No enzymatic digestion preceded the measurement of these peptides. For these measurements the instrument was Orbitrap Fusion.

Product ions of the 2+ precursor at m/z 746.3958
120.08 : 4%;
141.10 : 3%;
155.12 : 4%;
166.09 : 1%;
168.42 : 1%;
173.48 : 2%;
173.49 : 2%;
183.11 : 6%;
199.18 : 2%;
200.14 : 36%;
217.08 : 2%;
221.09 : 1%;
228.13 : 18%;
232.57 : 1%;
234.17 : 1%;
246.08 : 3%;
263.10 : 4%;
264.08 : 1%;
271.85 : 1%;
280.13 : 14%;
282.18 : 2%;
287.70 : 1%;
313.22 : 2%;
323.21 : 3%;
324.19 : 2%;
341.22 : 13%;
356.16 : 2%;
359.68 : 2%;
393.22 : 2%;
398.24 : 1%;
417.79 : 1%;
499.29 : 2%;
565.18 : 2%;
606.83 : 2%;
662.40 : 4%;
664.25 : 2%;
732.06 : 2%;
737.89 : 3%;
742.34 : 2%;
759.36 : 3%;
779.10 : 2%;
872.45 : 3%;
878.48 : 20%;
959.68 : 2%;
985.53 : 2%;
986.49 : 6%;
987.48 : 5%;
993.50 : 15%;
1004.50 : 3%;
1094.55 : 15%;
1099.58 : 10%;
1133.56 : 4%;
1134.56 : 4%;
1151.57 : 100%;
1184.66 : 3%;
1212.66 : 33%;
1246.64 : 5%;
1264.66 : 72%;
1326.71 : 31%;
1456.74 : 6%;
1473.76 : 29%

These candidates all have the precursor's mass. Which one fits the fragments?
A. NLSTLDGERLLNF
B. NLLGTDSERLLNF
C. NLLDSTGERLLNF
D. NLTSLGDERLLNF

B, i.e. NLLGTDSERLLNF.

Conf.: 99%
Marked peaks: 120.08 is imm(F), 166.09 is y1, 200.14 is a2, 217.08 is internal-TD, 228.13 is b2, 263.10 is y2-NH3, 280.13 is y2, 313.22 is a3, 323.21 is b3-H2O, 324.19 is b3-NH3, 341.22 is b3, 393.22 is y3, 398.24 is b4, 499.29 is b5, 606.83 is b11++, 662.40 is y5, 737.89 is p-NH3++, 878.48 is y7, 986.49 is b9, 993.50 is y8, 1094.55 is y9, 1099.58 is b10, 1133.56 is y10-H2O, 1134.56 is y10-NH3, 1151.57 is y10, 1184.66 is a11, 1212.66 is b11, 1246.64 is y11-H2O, 1264.66 is y11, 1326.71 is b12